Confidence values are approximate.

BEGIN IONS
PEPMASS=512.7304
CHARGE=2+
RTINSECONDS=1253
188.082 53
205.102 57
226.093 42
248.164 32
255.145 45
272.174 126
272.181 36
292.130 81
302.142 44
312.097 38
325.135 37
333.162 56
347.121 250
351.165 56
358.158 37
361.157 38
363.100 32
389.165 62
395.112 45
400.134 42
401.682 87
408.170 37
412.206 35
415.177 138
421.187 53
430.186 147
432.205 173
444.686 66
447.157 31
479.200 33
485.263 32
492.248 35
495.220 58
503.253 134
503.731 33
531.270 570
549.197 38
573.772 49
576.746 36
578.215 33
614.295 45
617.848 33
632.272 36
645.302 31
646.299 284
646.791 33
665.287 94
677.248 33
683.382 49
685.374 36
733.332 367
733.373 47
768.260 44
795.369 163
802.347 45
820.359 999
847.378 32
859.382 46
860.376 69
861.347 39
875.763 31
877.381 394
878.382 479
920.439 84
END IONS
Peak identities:
272.174: y2
432.205: y3
531.270: y4
646.299: y5
733.332: y6
820.359: y7
877.381: y8
292.130: b3
255.145: y2-NH3
415.177: y3-NH3
358.158: y6-H2O^2
802.347: y7-H2O
401.682: y7-H2O^2
859.382: y8-H2O
430.186: y8-H2O^2
361.157: b4-H2O
503.731: precursor-H2O^2
347.121: int GSSD
389.165: int SSDV
Possible peptides:
#1 FGSSDVC(cam)PR [99%]
Modified residues: carbamidomethylation on C7
Molecular formula: C42H65N13O15S
Theoretical neutral mass: 1023.4444 Da
Intensity explained: 60%
Backbone bonds with an ion: 7 of 8
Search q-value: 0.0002

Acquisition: enzyme=trypsin. The spectra were recorded on timsTOF Pro.